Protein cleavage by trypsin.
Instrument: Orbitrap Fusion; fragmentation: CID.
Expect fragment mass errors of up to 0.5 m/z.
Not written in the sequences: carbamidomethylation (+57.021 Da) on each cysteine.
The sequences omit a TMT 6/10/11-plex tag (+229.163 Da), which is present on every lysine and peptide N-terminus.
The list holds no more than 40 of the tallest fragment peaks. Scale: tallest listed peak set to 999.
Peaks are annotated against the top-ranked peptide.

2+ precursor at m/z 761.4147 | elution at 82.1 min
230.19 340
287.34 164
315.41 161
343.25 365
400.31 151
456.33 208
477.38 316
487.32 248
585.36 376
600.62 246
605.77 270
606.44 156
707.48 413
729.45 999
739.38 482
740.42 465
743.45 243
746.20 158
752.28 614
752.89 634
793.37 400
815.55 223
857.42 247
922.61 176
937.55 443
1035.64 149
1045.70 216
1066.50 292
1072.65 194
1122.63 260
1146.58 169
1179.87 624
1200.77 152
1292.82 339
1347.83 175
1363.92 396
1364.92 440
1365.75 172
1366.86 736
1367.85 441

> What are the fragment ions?
793.37 (y6), 922.61 (y7), 1035.64 (y8), 1122.63 (y9), 287.34 (b1), 400.31 (b2), 487.32 (b3), 729.45 (b5), 857.42 (b6), 1072.65 (b8), 1200.77 (b9), 1347.83 (b10), 752.89 (parent-H2O++)

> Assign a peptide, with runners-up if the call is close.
{"GLSLEQSQQFR": 0.99}

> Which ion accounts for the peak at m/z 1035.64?
The ion at m/z 1035.64 is y8, corresponding to the last 8 residues (LEQSQQFR), charge 1+.

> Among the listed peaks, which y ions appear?
y6, y7, y8 and y9.

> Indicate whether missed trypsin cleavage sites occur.
No missed sites.